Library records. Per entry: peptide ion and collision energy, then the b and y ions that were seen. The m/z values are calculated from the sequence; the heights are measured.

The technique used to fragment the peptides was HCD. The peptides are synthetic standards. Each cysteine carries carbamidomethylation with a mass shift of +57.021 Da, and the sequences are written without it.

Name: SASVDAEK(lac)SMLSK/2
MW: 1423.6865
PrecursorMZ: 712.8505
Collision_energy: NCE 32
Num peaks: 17
147.113 100 y1
159.076 68 b2
234.145 40 y2
246.108 43 b3
347.229 29 y3
447.734 9 y7^2+
478.269 14 y4
540.766 7 y9^2+
565.301 82 y5
765.417 52 y6
894.460 27 y7
965.497 47 y8
1080.524 88 y9
1179.593 15 y10
1191.556 2 b11
1266.625 24 y11
1278.588 4 b12

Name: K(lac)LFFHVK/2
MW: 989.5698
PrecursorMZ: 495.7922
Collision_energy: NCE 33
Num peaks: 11
147.113 33 y1
246.181 21 y2
314.207 26 b2
373.205 8 b5^2+
383.240 37 y3
461.276 22 b3
530.309 29 y4
608.344 4 b4
677.377 100 y5
790.461 45 y6
844.472 5 b6

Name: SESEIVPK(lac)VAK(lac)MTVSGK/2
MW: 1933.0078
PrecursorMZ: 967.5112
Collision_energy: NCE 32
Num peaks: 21
147.113 57 y1
204.134 12 y2
217.082 65 b2
291.166 11 y3
304.114 24 b3
390.235 6 y4
433.157 48 b4
491.282 15 y5
546.241 62 b5
645.360 49 y11^2+
694.895 17 y12^2+
722.374 5 b12^2+
742.362 8 b7
822.432 41 b14^2+
822.439 41 y7
893.476 28 y8
942.478 6 b8
992.544 5 y9
1041.546 2 b9
1289.713 100 y11
1388.782 33 y12

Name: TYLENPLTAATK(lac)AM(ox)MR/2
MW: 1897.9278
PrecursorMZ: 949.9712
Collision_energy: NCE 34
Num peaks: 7
175.119 100 y1
265.118 50 b2
378.202 7 b3
507.245 12 b4
621.288 18 b5
761.374 54 y13^2+
932.472 6 b8

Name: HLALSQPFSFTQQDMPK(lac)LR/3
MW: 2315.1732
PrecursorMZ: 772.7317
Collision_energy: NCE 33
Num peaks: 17
175.119 100 y1
251.150 31 b2
288.203 24 y2
293.190 10 y4^2+
322.187 15 b3
374.211 22 b7^2+
435.271 25 b4
585.372 80 y4
650.362 68 b6
716.412 59 y5
743.378 12 b13^2+
831.439 50 y6
959.498 45 y7
981.515 20 b9
1087.556 43 y8
1188.604 24 y9
1422.705 15 y11